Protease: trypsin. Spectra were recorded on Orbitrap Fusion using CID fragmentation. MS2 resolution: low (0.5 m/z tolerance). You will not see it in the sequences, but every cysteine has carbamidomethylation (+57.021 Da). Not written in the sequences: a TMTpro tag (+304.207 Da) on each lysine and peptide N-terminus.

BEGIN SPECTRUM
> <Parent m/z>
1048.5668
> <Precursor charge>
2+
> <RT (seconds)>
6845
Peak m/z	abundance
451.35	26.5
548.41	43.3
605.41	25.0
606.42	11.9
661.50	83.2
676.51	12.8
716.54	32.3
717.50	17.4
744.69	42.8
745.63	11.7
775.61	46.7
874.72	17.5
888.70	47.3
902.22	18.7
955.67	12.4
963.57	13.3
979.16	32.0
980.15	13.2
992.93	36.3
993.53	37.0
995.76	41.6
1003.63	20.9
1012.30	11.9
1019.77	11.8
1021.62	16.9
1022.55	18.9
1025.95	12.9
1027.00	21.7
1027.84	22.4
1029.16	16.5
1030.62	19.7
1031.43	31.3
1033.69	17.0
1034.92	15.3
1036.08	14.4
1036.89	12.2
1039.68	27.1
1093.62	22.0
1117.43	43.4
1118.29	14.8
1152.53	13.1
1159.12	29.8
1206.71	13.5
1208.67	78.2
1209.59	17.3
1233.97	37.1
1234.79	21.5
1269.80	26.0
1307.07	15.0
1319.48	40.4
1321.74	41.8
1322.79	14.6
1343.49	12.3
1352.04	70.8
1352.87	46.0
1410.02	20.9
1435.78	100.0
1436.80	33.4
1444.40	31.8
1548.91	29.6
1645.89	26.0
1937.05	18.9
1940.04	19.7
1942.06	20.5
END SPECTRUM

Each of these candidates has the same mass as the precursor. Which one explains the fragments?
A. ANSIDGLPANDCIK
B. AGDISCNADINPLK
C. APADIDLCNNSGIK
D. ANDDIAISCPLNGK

Answer B: AGDISCNADINPLK. Matched b and y ions per candidate: 3 for A, 13 for B, 5 for C and 4 for D.

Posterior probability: 0.99
Annotated peaks: 451.35 = y1+, 775.61 = y4+, 888.70 = y5+, 1003.63 = y6+, 1548.91 = y11+, 548.41 = b3+, 1022.55 = b7+, 1093.62 = b8+, 1208.67 = b9+, 1321.74 = b10+, 1645.89 = b13+, 661.50 = y3+ or b4+, 1435.78 = y10+ or b11+, 1039.68 = precursor-H2O++, 1209.59 = b9+ iso1, 1322.79 = b10+ iso1